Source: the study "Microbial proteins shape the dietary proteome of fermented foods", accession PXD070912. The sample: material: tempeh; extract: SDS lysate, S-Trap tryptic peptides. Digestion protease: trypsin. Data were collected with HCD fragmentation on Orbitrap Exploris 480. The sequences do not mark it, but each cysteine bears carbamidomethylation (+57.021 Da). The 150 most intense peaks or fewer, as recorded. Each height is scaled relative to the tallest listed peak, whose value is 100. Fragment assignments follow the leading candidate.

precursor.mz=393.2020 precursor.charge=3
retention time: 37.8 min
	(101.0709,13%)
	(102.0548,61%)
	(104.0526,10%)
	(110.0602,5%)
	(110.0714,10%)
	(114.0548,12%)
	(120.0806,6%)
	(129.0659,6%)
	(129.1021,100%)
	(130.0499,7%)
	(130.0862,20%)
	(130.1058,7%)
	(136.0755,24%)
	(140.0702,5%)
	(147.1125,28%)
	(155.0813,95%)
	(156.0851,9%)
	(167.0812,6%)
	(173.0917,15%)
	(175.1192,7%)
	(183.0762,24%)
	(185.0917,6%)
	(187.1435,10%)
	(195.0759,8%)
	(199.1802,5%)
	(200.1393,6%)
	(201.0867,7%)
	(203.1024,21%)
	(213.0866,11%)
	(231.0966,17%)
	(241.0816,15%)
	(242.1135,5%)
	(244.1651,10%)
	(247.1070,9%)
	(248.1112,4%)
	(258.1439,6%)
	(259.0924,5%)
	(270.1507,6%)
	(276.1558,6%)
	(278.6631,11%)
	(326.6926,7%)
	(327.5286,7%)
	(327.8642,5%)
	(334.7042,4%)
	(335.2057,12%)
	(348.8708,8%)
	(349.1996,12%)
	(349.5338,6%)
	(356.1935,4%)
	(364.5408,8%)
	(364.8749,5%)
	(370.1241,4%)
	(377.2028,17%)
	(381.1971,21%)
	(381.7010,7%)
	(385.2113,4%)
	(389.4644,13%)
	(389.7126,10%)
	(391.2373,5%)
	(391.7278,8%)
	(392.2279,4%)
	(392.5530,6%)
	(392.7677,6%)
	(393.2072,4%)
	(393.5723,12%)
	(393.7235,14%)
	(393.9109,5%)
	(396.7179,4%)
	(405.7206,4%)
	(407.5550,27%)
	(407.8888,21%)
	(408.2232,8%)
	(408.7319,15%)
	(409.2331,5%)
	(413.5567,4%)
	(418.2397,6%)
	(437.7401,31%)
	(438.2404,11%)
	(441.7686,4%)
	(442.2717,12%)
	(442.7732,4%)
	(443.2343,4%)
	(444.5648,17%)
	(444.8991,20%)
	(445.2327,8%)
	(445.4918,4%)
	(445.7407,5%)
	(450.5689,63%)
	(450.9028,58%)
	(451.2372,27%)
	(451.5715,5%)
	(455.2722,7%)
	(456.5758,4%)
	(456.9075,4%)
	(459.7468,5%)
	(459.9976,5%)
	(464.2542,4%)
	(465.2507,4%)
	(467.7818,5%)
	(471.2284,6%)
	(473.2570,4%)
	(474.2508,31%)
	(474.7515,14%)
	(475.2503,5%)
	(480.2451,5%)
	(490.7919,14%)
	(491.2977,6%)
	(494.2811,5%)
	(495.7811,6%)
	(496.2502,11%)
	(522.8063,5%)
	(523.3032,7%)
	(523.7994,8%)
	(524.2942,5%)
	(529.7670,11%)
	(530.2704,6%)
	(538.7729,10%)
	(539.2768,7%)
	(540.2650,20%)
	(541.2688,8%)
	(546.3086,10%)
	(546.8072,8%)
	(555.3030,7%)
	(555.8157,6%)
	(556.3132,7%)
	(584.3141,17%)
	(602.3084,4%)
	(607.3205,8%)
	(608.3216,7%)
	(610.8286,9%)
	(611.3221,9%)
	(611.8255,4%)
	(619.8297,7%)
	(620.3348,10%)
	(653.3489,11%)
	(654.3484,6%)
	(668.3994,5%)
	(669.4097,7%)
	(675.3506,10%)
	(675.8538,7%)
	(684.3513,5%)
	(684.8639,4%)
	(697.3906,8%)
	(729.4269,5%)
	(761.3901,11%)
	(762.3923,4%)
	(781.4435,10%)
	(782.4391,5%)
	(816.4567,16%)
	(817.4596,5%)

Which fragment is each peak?
147.1125 -> y1; 244.1651 -> y2; 729.4269 -> y6; 816.4567 -> y7; 408.7319 -> y7^2; 474.2508 -> y8^2; 538.7729 -> y9^2; 231.0966 -> b2; 129.1021 -> y1-18; 130.0862 -> y1-17; 465.2507 -> y8-18^2; 529.7670 -> y9-18^2; 213.0866 -> b2-18; 203.1024 -> a2; 102.0548 -> imm. E; 104.0526 -> imm. M; 130.1058 -> y1-18 isotope; 409.2331 -> y7^2 isotope; 474.7515 -> y8^2 isotope; 475.2503 -> y8^2 2nd isotope; 530.2704 -> y9-18^2 isotope; 539.2768 -> y9^2 isotope; 817.4596 -> y7 isotope

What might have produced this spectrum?
- TEMSELRSPK: very strong, 99%